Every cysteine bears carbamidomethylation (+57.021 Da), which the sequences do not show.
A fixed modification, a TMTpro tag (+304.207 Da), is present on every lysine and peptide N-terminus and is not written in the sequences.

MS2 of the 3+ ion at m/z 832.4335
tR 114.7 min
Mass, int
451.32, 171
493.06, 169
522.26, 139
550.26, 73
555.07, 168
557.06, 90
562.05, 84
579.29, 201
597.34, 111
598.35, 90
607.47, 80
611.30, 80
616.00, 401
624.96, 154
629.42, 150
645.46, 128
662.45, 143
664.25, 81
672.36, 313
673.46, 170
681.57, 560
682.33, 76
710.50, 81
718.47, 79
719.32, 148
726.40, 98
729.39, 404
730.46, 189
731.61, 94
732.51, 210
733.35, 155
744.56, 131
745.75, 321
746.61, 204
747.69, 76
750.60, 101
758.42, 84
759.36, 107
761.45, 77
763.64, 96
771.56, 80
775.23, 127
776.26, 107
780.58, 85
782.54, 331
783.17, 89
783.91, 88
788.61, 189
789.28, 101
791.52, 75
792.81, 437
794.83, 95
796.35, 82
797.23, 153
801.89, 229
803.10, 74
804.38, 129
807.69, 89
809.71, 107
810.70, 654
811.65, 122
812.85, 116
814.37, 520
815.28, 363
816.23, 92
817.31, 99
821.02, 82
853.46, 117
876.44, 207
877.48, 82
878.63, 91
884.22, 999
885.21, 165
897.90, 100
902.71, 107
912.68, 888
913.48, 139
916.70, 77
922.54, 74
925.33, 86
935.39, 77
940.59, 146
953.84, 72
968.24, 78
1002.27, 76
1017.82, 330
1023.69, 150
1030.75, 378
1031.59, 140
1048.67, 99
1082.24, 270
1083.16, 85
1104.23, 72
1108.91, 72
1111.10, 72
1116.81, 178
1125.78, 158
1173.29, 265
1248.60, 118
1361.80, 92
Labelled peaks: a3+ 607.47, y6+ 672.36, y6+ isotope 673.46, b10++ 681.57, y7+ 729.39, y7+ isotope 730.46, b11++ 745.75, b12++ 810.70, y8+ 876.44, y8+ isotope 877.48, b13++ 884.22, b14++ 912.68, b16++ 1017.82, b7+ 1048.67, b17++ 1082.24, b18++ 1125.78, b9+ 1248.60, b10+ 1361.80
Matches:
1. TTQQDVASLLEEFGPIESIN | strong
Chemical formula: C103[13C]7H176N24[15N]2O39
From protein: SR-related and CTD-associated factor 4 (SCAF4, O95104)
Protein positions: 519-538
Neutral mass: 2494.279 Da
Order taken from the database: T1-A7, S8-L9, P15-I16, I19-N20

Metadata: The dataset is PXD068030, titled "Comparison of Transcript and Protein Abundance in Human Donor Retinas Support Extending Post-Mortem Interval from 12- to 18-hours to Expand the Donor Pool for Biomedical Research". organism=Homo sapiens. Recorded for this sample: material: retina (macular punch inferior to fovea); mixed in multiplex: post-mortem interval 12 h and 18 h, 7 donors; fraction: high pH fraction 22% acetonitrile. Enzymatic digestion was performed using trypsin. Mass spectrometer Orbitrap Eclipse, fragmentation CID. Fragment tolerance: 0.5 m/z.